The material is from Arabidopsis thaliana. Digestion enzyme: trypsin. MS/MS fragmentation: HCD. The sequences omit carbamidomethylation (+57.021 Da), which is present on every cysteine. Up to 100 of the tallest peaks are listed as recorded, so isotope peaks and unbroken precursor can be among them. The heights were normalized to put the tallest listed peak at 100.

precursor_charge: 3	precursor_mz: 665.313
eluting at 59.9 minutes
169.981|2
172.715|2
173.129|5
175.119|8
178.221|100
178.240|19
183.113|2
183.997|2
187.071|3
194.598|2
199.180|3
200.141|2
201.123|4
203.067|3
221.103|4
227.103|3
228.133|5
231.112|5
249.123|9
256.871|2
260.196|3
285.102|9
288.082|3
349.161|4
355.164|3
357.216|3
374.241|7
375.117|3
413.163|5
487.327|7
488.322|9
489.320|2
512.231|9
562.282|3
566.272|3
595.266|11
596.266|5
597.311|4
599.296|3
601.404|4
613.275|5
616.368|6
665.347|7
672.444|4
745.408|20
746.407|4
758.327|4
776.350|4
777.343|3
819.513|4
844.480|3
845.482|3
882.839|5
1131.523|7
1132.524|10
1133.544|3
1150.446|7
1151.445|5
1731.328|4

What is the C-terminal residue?
The residue is lysine (K).

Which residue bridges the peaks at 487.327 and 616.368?
The observed gap, 129.041, agrees with the residue mass of glutamate (E), 129.043.

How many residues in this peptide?
It has 17 residues.

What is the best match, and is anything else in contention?
1. M[Oxidation]HQVTYSDGDVEELNLK (firm, 99%)

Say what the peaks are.
221.103 b2-64 | 260.196 y2 | 285.102 b2 | 288.082 int. DGD | 349.161 b3-64 | 357.216 y3-17 | 374.241 y3 | 375.117 int. SDGD | 413.163 b3 | 487.327 y4 | 512.231 b4 | 566.272 y10^2+ | 595.266 b5-18 | 596.266 b5-18 M+1 | 613.275 b5 | 616.368 y5 | 745.408 y6 | 746.407 y6 M+1 | 758.327 b6-18 | 776.350 b6 | 844.480 y7 | 845.482 y7 M+1 | 1150.446 b10 | 1151.445 b10 M+1

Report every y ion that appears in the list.
y2, y3, y4, y5, y6, y7 and y10.

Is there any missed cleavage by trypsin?
No missed cleavages.

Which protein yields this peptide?
Sister chromatid cohesion protein PDS5 homolog E (PDS5E, Q9S9P0), residues 600 to 616 (not unique: other genes encoding it, 3).

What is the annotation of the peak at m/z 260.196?
Identity of m/z 260.196: y2 - the last 2 residues (LK), charge 1+.